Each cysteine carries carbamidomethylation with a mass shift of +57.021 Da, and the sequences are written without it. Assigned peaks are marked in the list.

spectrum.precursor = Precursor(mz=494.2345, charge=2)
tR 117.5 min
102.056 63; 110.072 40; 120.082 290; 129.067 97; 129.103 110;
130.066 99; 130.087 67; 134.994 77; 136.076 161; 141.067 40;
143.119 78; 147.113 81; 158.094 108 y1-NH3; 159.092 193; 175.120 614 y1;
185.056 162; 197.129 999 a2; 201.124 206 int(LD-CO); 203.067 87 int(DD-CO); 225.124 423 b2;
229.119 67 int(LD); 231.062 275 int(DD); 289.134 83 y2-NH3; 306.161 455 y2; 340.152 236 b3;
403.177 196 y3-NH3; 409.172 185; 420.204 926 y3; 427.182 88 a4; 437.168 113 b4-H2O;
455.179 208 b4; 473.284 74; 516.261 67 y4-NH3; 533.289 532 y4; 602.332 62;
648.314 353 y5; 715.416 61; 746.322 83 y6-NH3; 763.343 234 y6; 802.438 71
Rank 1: (pyro)-QLDDLNMR
Conf.: very strong
Other contenders: -
PTMs: cyclisation to pyroglutamate on the N-terminus; Calculated mass: 986.4491 Da; Share of listed intensity explained: 76%; Bond coverage: 6 of 7; Source protein: Utrophin (UTRN, P46939); Location: 2773-2780; Species: Homo sapiens

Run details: Organism of origin: Homo sapiens. Sample conditions: method: Q Exactive, LC-MS/MS. The digestion used trypsin. The technique used to fragment the peptides was HCD.